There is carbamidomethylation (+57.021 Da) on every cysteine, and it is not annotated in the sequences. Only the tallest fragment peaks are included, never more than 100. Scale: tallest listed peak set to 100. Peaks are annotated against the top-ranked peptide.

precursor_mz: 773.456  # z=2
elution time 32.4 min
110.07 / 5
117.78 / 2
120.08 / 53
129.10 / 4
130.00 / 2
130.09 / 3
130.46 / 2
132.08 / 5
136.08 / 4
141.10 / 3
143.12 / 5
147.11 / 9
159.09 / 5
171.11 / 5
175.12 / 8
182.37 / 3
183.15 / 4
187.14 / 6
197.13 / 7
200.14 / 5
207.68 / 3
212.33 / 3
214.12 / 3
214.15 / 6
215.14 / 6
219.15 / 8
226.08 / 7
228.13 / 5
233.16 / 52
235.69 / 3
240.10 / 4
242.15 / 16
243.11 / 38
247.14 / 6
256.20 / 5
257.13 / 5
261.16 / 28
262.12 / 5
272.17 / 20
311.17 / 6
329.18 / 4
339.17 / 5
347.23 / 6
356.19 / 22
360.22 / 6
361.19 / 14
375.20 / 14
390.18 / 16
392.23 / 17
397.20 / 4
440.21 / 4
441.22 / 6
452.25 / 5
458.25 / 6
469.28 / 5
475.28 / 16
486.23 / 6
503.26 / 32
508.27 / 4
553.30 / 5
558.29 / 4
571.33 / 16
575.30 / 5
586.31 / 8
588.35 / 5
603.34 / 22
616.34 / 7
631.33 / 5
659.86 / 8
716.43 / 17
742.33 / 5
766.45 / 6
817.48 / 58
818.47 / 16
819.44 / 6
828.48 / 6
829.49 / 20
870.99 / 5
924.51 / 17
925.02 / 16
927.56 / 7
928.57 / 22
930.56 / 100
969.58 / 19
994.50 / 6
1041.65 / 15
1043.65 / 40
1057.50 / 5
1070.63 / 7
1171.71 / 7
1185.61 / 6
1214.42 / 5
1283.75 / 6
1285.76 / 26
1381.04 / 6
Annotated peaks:
- 120.08: immonium F
- 129.10: y1-H2O
- 130.09: y1-NH3
- 147.11: y1
- 187.14: int. LT-CO
- 197.13: int. LT-H2O
- 214.15: int. QI-CO
- 215.14: int. LT
- 233.16: a2
- 242.15: int. QI
- 243.11: int. NQ
- 257.13: int. QQ
- 261.16: b2
- 262.12: int. FN
- 311.17: int. QSI-H2O
- 329.18: int. QSI
- 347.23: y3
- 356.19: int. NQI
- 375.20: b3
- 390.18: int. FNQ
- 469.28: int. NQIL
- 475.28: y4
- 486.23: b4-NH3
- 503.26: b4
- 586.31: y5-NH3
- 588.35: a5
- 603.34: y5
- 616.34: b5
- 716.43: y6
- 817.48: y7
- 930.56: y8
- 1043.65: y9
- 1171.71: y10
- 1285.76: y11
Peptide call: LFNQILTLQQSIK
How sure: secure
Elemental formula: C71H120N18O20 | Monoisotopic mass: 1544.8926 Da | Share of listed intensity explained: 60% | Bonds covered: 10 of 12 | Taxon: Homo sapiens | Residues whose order the peaks leave open: L1-F2, S11-I12

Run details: The sample originates from Homo sapiens. Fragment ions were generated by HCD.